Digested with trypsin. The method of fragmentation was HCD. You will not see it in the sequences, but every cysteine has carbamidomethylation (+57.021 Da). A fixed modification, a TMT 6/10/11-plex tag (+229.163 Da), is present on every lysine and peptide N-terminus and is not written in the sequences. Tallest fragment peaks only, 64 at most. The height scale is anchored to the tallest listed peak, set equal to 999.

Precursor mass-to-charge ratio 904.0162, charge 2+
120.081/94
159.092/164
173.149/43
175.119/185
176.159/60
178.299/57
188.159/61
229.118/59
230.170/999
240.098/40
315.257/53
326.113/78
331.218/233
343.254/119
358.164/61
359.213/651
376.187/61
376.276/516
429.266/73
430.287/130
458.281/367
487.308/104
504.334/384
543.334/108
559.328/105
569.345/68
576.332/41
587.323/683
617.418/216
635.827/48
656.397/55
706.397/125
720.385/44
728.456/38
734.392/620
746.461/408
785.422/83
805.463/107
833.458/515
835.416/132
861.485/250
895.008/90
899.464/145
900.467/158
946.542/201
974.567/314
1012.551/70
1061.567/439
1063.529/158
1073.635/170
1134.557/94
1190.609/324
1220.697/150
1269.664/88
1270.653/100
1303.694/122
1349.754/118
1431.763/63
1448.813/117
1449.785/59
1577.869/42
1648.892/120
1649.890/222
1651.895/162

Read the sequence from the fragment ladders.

For precursor m/z 904.0162 and charge 2+: neutral mass 1806.018 Da.

The y series goes from the C-terminus, and its starting value is water plus a proton (19.018):
y1 376.276: +357.258 = K(+229.16)
y2 504.334: +128.058 = Q
y3 617.418: +113.084 = L/I
y4 746.461: +129.043 = E
y5 861.485: +115.024 = D
y6 974.567: +113.082 = L/I
y7 1073.635: +99.068 = V
y8 1220.697: +147.062 = F
y9 1349.754: +129.057 = E
y10 1448.813: +99.059 = V
How far from the last y ion to MH+? 358.21 = E with the terminal +229.16

b series (read from the N-terminus; start 1.007, a proton):
b1 359.213: +358.206 = E with the terminal +229.16
b2 458.281: +99.068 = V
b3 587.323: +129.042 = E
b4 734.392: +147.069 = F
b5 833.458: +99.066 = V
b6 946.542: +113.084 = L/I
b7 1061.567: +115.025 = D
b8 1190.609: +129.042 = E
b9 1303.694: +113.085 = L/I
b10 1431.763: +128.069 = Q
MH+ less water exceeds the last b ion by 357.25, corresponding to K(+229.16)

We match the spectrum to EVEFVLDEIQK, calculated mass 1806.018 Da. The mass differences alone cannot distinguish L from I.

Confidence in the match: 0.99
Ions assigned:
  230.17 intact tag
  587.32 b3
  359.21 b1
  734.39 b4
  376.28 y1
  833.46 b5
  1061.57 b7
  746.46 y4
  504.33 y2
  458.28 b2
  1190.61 b8
  974.57 y6
  861.49 y5
  331.22 a1
  617.42 y3
  946.54 b6
  1073.64 y7
  1220.70 y8
  430.29 a2
  706.40 a4
  1303.69 b9
  1349.75 y9
  1448.81 y10
  805.46 a5
  559.33 a3
  487.31 y2-NH3
  120.08 immonium F
  895.01 prec-H2O++
  1431.76 b10
  376.19 VEF internal
  229.12 VE internal
  728.46 y4-H2O